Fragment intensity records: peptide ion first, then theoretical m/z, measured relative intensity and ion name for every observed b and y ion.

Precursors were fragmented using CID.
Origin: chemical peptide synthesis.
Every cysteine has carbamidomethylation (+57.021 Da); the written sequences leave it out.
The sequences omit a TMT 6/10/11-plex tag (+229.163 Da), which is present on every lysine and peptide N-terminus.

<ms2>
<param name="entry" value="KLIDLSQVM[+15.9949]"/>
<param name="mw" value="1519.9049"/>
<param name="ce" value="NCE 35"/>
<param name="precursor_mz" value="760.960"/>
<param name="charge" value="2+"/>
<ions>
<pt mz="265.122" intensity="5" assignment="y2"/>
<pt mz="393.180" intensity="2" assignment="y3"/>
<pt mz="464.815" intensity="41" assignment="b4++"/>
<pt mz="480.212" intensity="3" assignment="y4"/>
<pt mz="521.357" intensity="5" assignment="b5++"/>
<pt mz="564.873" intensity="11" assignment="b6++"/>
<pt mz="587.428" intensity="5" assignment="b1"/>
<pt mz="593.296" intensity="5" assignment="y5"/>
<pt mz="628.903" intensity="100" assignment="b7++"/>
<pt mz="678.437" intensity="95" assignment="b8++"/>
<pt mz="700.512" intensity="3" assignment="b2"/>
<pt mz="708.323" intensity="2" assignment="y6"/>
<pt mz="813.596" intensity="8" assignment="b3"/>
<pt mz="928.623" intensity="20" assignment="b4"/>
<pt mz="1041.707" intensity="10" assignment="b5"/>
<pt mz="1128.739" intensity="8" assignment="b6"/>
<pt mz="1256.798" intensity="10" assignment="b7"/>
<pt mz="1355.866" intensity="3" assignment="b8"/>
</ions>
</ms2>

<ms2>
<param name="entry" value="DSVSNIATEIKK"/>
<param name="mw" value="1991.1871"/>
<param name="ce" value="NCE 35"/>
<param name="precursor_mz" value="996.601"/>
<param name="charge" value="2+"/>
<ions>
<pt mz="345.197" intensity="15" assignment="b1"/>
<pt mz="376.276" intensity="11" assignment="y1"/>
<pt mz="432.229" intensity="11" assignment="b2"/>
<pt mz="531.298" intensity="16" assignment="b3"/>
<pt mz="574.376" intensity="6" assignment="y6++"/>
<pt mz="618.330" intensity="12" assignment="b4"/>
<pt mz="630.918" intensity="4" assignment="y7++"/>
<pt mz="687.940" intensity="3" assignment="y8++"/>
<pt mz="731.456" intensity="10" assignment="y9++"/>
<pt mz="732.373" intensity="60" assignment="b5"/>
<pt mz="733.534" intensity="55" assignment="y2"/>
<pt mz="780.990" intensity="4" assignment="y10++"/>
<pt mz="808.967" intensity="24" assignment="b11++"/>
<pt mz="824.506" intensity="100" assignment="y11++"/>
<pt mz="845.457" intensity="51" assignment="b6"/>
<pt mz="846.618" intensity="56" assignment="y3"/>
<pt mz="916.494" intensity="32" assignment="b7"/>
<pt mz="975.660" intensity="20" assignment="y4"/>
<pt mz="1017.541" intensity="9" assignment="b8"/>
<pt mz="1076.708" intensity="42" assignment="y5"/>
<pt mz="1146.584" intensity="30" assignment="b9"/>
<pt mz="1147.745" intensity="84" assignment="y6"/>
<pt mz="1259.668" intensity="16" assignment="b10"/>
<pt mz="1260.829" intensity="24" assignment="y7"/>
<pt mz="1374.872" intensity="14" assignment="y8"/>
<pt mz="1461.904" intensity="31" assignment="y9"/>
<pt mz="1560.973" intensity="4" assignment="y10"/>
<pt mz="1616.926" intensity="12" assignment="b11"/>
<pt mz="1648.005" intensity="15" assignment="y11"/>
</ions>
</ms2>

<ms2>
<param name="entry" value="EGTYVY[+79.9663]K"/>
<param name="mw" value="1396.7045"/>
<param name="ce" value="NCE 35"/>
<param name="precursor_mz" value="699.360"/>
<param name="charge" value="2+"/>
<ions>
<pt mz="359.213" intensity="71" assignment="b1"/>
<pt mz="376.276" intensity="35" assignment="y1"/>
<pt mz="416.234" intensity="26" assignment="b2"/>
<pt mz="441.222" intensity="2" assignment="y4++"/>
<pt mz="491.746" intensity="3" assignment="y5++"/>
<pt mz="517.282" intensity="60" assignment="b3"/>
<pt mz="520.257" intensity="1" assignment="y6++"/>
<pt mz="619.305" intensity="59" assignment="y2"/>
<pt mz="680.345" intensity="54" assignment="b4"/>
<pt mz="718.374" intensity="66" assignment="y3"/>
<pt mz="779.414" intensity="45" assignment="b5"/>
<pt mz="881.437" intensity="100" assignment="y4"/>
<pt mz="982.485" intensity="29" assignment="y5"/>
<pt mz="1022.443" intensity="29" assignment="b6"/>
<pt mz="1039.506" intensity="84" assignment="y6"/>
</ions>
</ms2>

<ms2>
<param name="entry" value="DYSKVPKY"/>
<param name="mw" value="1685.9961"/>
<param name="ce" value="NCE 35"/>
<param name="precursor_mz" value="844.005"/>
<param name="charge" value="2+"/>
<ions>
<pt mz="345.197" intensity="6" assignment="b1"/>
<pt mz="476.779" intensity="2" assignment="b4++"/>
<pt mz="508.260" intensity="3" assignment="b2"/>
<pt mz="526.313" intensity="2" assignment="b5++"/>
<pt mz="539.339" intensity="3" assignment="y2"/>
<pt mz="546.863" intensity="2" assignment="y5++"/>
<pt mz="590.379" intensity="4" assignment="y6++"/>
<pt mz="595.292" intensity="3" assignment="b3"/>
<pt mz="636.392" intensity="56" assignment="y3"/>
<pt mz="671.910" intensity="100" assignment="y7++"/>
<pt mz="735.460" intensity="13" assignment="y4"/>
<pt mz="753.468" intensity="40" assignment="b7++"/>
<pt mz="952.550" intensity="24" assignment="b4"/>
<pt mz="1051.619" intensity="42" assignment="b5"/>
<pt mz="1092.718" intensity="3" assignment="y5"/>
<pt mz="1148.672" intensity="1" assignment="b6"/>
<pt mz="1179.750" intensity="6" assignment="y6"/>
<pt mz="1342.813" intensity="6" assignment="y7"/>
</ions>
</ms2>

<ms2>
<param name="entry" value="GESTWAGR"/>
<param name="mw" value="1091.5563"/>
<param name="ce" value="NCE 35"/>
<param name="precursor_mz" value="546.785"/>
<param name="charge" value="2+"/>
<ions>
<pt mz="175.119" intensity="32" assignment="y1"/>
<pt mz="232.140" intensity="5" assignment="y2"/>
<pt mz="245.132" intensity="4" assignment="y4++"/>
<pt mz="287.192" intensity="15" assignment="b1"/>
<pt mz="295.656" intensity="1" assignment="y5++"/>
<pt mz="303.178" intensity="12" assignment="y3"/>
<pt mz="403.693" intensity="5" assignment="y7++"/>
<pt mz="416.234" intensity="65" assignment="b2"/>
<pt mz="489.257" intensity="63" assignment="y4"/>
<pt mz="503.266" intensity="49" assignment="b3"/>
<pt mz="590.305" intensity="15" assignment="y5"/>
<pt mz="604.314" intensity="94" assignment="b4"/>
<pt mz="677.337" intensity="79" assignment="y6"/>
<pt mz="790.393" intensity="82" assignment="b5"/>
<pt mz="806.379" intensity="15" assignment="y7"/>
<pt mz="861.430" intensity="100" assignment="b6"/>
<pt mz="918.452" intensity="83" assignment="b7"/>
</ions>
</ms2>

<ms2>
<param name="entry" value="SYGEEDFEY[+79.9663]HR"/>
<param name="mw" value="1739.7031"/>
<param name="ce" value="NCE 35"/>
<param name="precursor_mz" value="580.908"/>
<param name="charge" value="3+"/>
<ions>
<pt mz="175.119" intensity="4" assignment="y1"/>
<pt mz="278.107" intensity="13" assignment="y3++"/>
<pt mz="312.178" intensity="13" assignment="y2"/>
<pt mz="317.202" intensity="4" assignment="b1"/>
<pt mz="342.629" intensity="7" assignment="y4++"/>
<pt mz="416.163" intensity="100" assignment="y5++"/>
<pt mz="473.676" intensity="33" assignment="y6++"/>
<pt mz="480.266" intensity="19" assignment="b2"/>
<pt mz="537.287" intensity="24" assignment="b3"/>
<pt mz="538.198" intensity="18" assignment="y7++"/>
<pt mz="555.208" intensity="72" assignment="y3"/>
<pt mz="631.230" intensity="2" assignment="y9++"/>
<pt mz="666.330" intensity="89" assignment="b4"/>
<pt mz="684.250" intensity="57" assignment="y4"/>
<pt mz="712.761" intensity="2" assignment="y10++"/>
<pt mz="783.803" intensity="8" assignment="b10++"/>
<pt mz="795.372" intensity="39" assignment="b5"/>
<pt mz="831.319" intensity="26" assignment="y5"/>
<pt mz="910.399" intensity="95" assignment="b6"/>
<pt mz="946.345" intensity="17" assignment="y6"/>
<pt mz="1057.468" intensity="12" assignment="b7"/>
<pt mz="1186.510" intensity="6" assignment="b8"/>
<pt mz="1429.540" intensity="1" assignment="b9"/>
</ions>
</ms2>

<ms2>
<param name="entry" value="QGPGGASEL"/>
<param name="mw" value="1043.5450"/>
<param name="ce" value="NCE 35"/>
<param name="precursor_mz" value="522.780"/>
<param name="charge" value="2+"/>
<ions>
<pt mz="261.145" intensity="12" assignment="y2"/>
<pt mz="348.177" intensity="35" assignment="y3"/>
<pt mz="358.229" intensity="42" assignment="b1"/>
<pt mz="415.250" intensity="12" assignment="b2"/>
<pt mz="419.214" intensity="8" assignment="y4"/>
<pt mz="476.235" intensity="8" assignment="y5"/>
<pt mz="512.303" intensity="2" assignment="b3"/>
<pt mz="569.324" intensity="8" assignment="b4"/>
<pt mz="626.346" intensity="17" assignment="b5"/>
<pt mz="630.309" intensity="8" assignment="y7"/>
<pt mz="687.331" intensity="33" assignment="y8"/>
<pt mz="697.383" intensity="100" assignment="b6"/>
<pt mz="784.415" intensity="48" assignment="b7"/>
<pt mz="913.458" intensity="46" assignment="b8"/>
</ions>
</ms2>

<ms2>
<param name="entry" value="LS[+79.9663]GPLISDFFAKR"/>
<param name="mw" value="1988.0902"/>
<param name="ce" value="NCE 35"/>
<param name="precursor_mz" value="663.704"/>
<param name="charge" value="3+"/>
<ions>
<pt mz="266.692" intensity="1" assignment="y2++"/>
<pt mz="343.254" intensity="4" assignment="b1"/>
<pt mz="375.745" intensity="2" assignment="y4++"/>
<pt mz="449.279" intensity="100" assignment="y5++"/>
<pt mz="506.793" intensity="2" assignment="y6++"/>
<pt mz="510.253" intensity="4" assignment="b2"/>
<pt mz="550.309" intensity="4" assignment="y7++"/>
<pt mz="567.274" intensity="1" assignment="b3"/>
<pt mz="603.414" intensity="1" assignment="y3"/>
<pt mz="606.851" intensity="2" assignment="y8++"/>
<pt mz="711.919" intensity="10" assignment="y10++"/>
<pt mz="740.430" intensity="77" assignment="y11++"/>
<pt mz="750.482" intensity="1" assignment="y4"/>
<pt mz="777.411" intensity="3" assignment="b5"/>
<pt mz="823.929" intensity="2" assignment="y12++"/>
<pt mz="890.495" intensity="3" assignment="b6"/>
<pt mz="897.551" intensity="2" assignment="y5"/>
<pt mz="907.997" intensity="5" assignment="b12++"/>
<pt mz="1012.578" intensity="3" assignment="y6"/>
<pt mz="1092.554" intensity="11" assignment="b8"/>
<pt mz="1099.610" intensity="2" assignment="y7"/>
</ions>
</ms2>

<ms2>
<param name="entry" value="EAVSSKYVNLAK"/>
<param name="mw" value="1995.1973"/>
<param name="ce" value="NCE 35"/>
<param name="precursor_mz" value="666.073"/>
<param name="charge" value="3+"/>
<ions>
<pt mz="359.213" intensity="20" assignment="b1"/>
<pt mz="376.276" intensity="23" assignment="y1"/>
<pt mz="430.250" intensity="18" assignment="b2"/>
<pt mz="447.313" intensity="38" assignment="y2"/>
<pt mz="529.318" intensity="25" assignment="b3"/>
<pt mz="530.824" intensity="36" assignment="b6++"/>
<pt mz="560.397" intensity="23" assignment="y3"/>
<pt mz="612.355" intensity="100" assignment="b7++"/>
<pt mz="616.350" intensity="8" assignment="b4"/>
<pt mz="647.418" intensity="34" assignment="y7++"/>
<pt mz="674.440" intensity="43" assignment="y4"/>
<pt mz="690.934" intensity="10" assignment="y8++"/>
<pt mz="703.382" intensity="3" assignment="b5"/>
<pt mz="718.911" intensity="51" assignment="b9++"/>
<pt mz="734.450" intensity="48" assignment="y9++"/>
<pt mz="773.508" intensity="23" assignment="y5"/>
<pt mz="775.453" intensity="52" assignment="b10++"/>
<pt mz="783.985" intensity="30" assignment="y10++"/>
<pt mz="810.972" intensity="31" assignment="b11++"/>
<pt mz="819.503" intensity="69" assignment="y11++"/>
<pt mz="936.572" intensity="16" assignment="y6"/>
<pt mz="1060.640" intensity="2" assignment="b6"/>
<pt mz="1223.704" intensity="2" assignment="b7"/>
</ions>
</ms2>

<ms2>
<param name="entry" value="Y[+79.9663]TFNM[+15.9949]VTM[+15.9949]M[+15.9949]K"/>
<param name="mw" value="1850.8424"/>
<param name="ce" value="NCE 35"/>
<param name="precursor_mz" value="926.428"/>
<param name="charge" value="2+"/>
<ions>
<pt mz="376.276" intensity="75" assignment="y1"/>
<pt mz="473.200" intensity="78" assignment="b1"/>
<pt mz="509.253" intensity="3" assignment="y6++"/>
<pt mz="523.311" intensity="32" assignment="y2"/>
<pt mz="574.248" intensity="33" assignment="b2"/>
<pt mz="670.347" intensity="30" assignment="y3"/>
<pt mz="690.332" intensity="11" assignment="y9++"/>
<pt mz="721.316" intensity="46" assignment="b3"/>
<pt mz="771.394" intensity="77" assignment="y4"/>
<pt mz="835.359" intensity="95" assignment="b4"/>
<pt mz="870.463" intensity="59" assignment="y5"/>
<pt mz="982.394" intensity="53" assignment="b5"/>
<pt mz="1017.498" intensity="66" assignment="y6"/>
<pt mz="1081.463" intensity="100" assignment="b6"/>
<pt mz="1131.541" intensity="34" assignment="y7"/>
<pt mz="1182.510" intensity="10" assignment="b7"/>
<pt mz="1278.609" intensity="18" assignment="y8"/>
<pt mz="1329.546" intensity="16" assignment="b8"/>
<pt mz="1379.657" intensity="49" assignment="y9"/>
<pt mz="1476.581" intensity="27" assignment="b9"/>
</ions>
</ms2>

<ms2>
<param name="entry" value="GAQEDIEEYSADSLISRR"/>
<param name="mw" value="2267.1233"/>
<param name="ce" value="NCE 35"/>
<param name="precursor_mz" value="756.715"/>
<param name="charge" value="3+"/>
<ions>
<pt mz="266.172" intensity="1" assignment="y4++"/>
<pt mz="287.192" intensity="2" assignment="b1"/>
<pt mz="358.229" intensity="5" assignment="b2"/>
<pt mz="366.230" intensity="100" assignment="y6++"/>
<pt mz="418.252" intensity="3" assignment="y3"/>
<pt mz="423.743" intensity="3" assignment="y7++"/>
<pt mz="459.262" intensity="1" assignment="y8++"/>
<pt mz="486.287" intensity="8" assignment="b3"/>
<pt mz="502.778" intensity="3" assignment="y9++"/>
<pt mz="531.336" intensity="3" assignment="y4"/>
<pt mz="584.309" intensity="30" assignment="y10++"/>
<pt mz="615.330" intensity="8" assignment="b4"/>
<pt mz="644.420" intensity="1" assignment="y5"/>
<pt mz="648.831" intensity="22" assignment="y11++"/>
<pt mz="713.352" intensity="7" assignment="y12++"/>
<pt mz="730.357" intensity="59" assignment="b5"/>
<pt mz="731.452" intensity="25" assignment="y6"/>
<pt mz="769.894" intensity="47" assignment="y13++"/>
<pt mz="827.408" intensity="9" assignment="y14++"/>
<pt mz="843.441" intensity="15" assignment="b6"/>
<pt mz="846.479" intensity="2" assignment="y7"/>
<pt mz="891.929" intensity="1" assignment="y15++"/>
<pt mz="955.958" intensity="2" assignment="y16++"/>
<pt mz="972.484" intensity="20" assignment="b7"/>
<pt mz="991.477" intensity="5" assignment="y17++"/>
<pt mz="1004.548" intensity="1" assignment="y9"/>
<pt mz="1047.513" intensity="34" assignment="b17++"/>
<pt mz="1101.526" intensity="24" assignment="b8"/>
<pt mz="1264.589" intensity="4" assignment="b9"/>
<pt mz="1351.621" intensity="1" assignment="b10"/>
<pt mz="1537.686" intensity="32" assignment="b12"/>
<pt mz="1538.781" intensity="24" assignment="y13"/>
</ions>
</ms2>

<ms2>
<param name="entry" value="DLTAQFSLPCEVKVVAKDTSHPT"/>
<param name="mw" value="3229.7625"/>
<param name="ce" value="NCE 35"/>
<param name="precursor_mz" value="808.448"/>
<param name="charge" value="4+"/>
<ions>
<pt mz="345.197" intensity="5" assignment="b1"/>
<pt mz="458.281" intensity="3" assignment="b2"/>
<pt mz="542.257" intensity="4" assignment="y5"/>
<pt mz="543.293" intensity="2" assignment="y8++"/>
<pt mz="559.329" intensity="6" assignment="b3"/>
<pt mz="580.685" intensity="1" assignment="y12+++"/>
<pt mz="630.366" intensity="9" assignment="b4"/>
<pt mz="657.284" intensity="2" assignment="y6"/>
<pt mz="677.043" intensity="1" assignment="y14+++"/>
<pt mz="709.394" intensity="39" assignment="y15+++"/>
<pt mz="747.089" intensity="7" assignment="y16+++"/>
<pt mz="758.425" intensity="25" assignment="b5"/>
<pt mz="776.100" intensity="3" assignment="y17+++"/>
<pt mz="820.990" intensity="2" assignment="y11++"/>
<pt mz="825.122" intensity="1" assignment="y18+++"/>
<pt mz="858.836" intensity="9" assignment="b17+++"/>
<pt mz="870.525" intensity="3" assignment="y12++"/>
<pt mz="891.488" intensity="3" assignment="y20+++"/>
<pt mz="897.178" intensity="13" assignment="b18+++"/>
<pt mz="905.493" intensity="4" assignment="b6"/>
<pt mz="925.170" intensity="3" assignment="y21+++"/>
<pt mz="930.861" intensity="9" assignment="b19+++"/>
<pt mz="935.046" intensity="3" assignment="y13++"/>
<pt mz="959.871" intensity="21" assignment="b20+++"/>
<pt mz="962.865" intensity="1" assignment="y22+++"/>
<pt mz="974.534" intensity="15" assignment="b13++"/>
<pt mz="992.525" intensity="12" assignment="b7"/>
<pt mz="1005.558" intensity="100" assignment="b21+++"/>
<pt mz="1014.542" intensity="5" assignment="y7"/>
<pt mz="1024.069" intensity="5" assignment="b14++"/>
<pt mz="1037.909" intensity="1" assignment="b22+++"/>
<pt mz="1063.588" intensity="100" assignment="y15++"/>
<pt mz="1073.603" intensity="2" assignment="b15++"/>
<pt mz="1085.579" intensity="4" assignment="y8"/>
<pt mz="1105.609" intensity="10" assignment="b8"/>
<pt mz="1109.121" intensity="1" assignment="b16++"/>
<pt mz="1120.130" intensity="6" assignment="y16++"/>
<pt mz="1163.646" intensity="7" assignment="y17++"/>
<pt mz="1184.647" intensity="2" assignment="y9"/>
<pt mz="1237.180" intensity="3" assignment="y18++"/>
</ions>
</ms2>

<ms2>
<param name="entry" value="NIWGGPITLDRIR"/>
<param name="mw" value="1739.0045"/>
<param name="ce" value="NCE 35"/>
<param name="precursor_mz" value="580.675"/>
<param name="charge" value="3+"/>
<ions>
<pt mz="175.119" intensity="12" assignment="y1"/>
<pt mz="222.656" intensity="100" assignment="y3++"/>
<pt mz="288.203" intensity="10" assignment="y2"/>
<pt mz="336.711" intensity="2" assignment="y5++"/>
<pt mz="344.213" intensity="22" assignment="b1"/>
<pt mz="387.235" intensity="12" assignment="y6++"/>
<pt mz="443.777" intensity="2" assignment="y7++"/>
<pt mz="444.304" intensity="15" assignment="y3"/>
<pt mz="457.297" intensity="29" assignment="b2"/>
<pt mz="492.303" intensity="22" assignment="y8++"/>
<pt mz="520.814" intensity="10" assignment="y9++"/>
<pt mz="549.325" intensity="39" assignment="y10++"/>
<pt mz="559.331" intensity="93" assignment="y4"/>
<pt mz="642.365" intensity="29" assignment="y11++"/>
<pt mz="643.377" intensity="17" assignment="b3"/>
<pt mz="672.415" intensity="12" assignment="y5"/>
<pt mz="698.907" intensity="29" assignment="y12++"/>
<pt mz="700.398" intensity="17" assignment="b4"/>
<pt mz="726.912" intensity="88" assignment="b11++"/>
<pt mz="757.419" intensity="73" assignment="b5"/>
<pt mz="773.463" intensity="7" assignment="y6"/>
<pt mz="783.454" intensity="44" assignment="b12++"/>
<pt mz="854.472" intensity="5" assignment="b6"/>
<pt mz="886.547" intensity="5" assignment="y7"/>
<pt mz="967.556" intensity="10" assignment="b7"/>
<pt mz="1068.604" intensity="5" assignment="b8"/>
<pt mz="1296.715" intensity="24" assignment="b10"/>
</ions>
</ms2>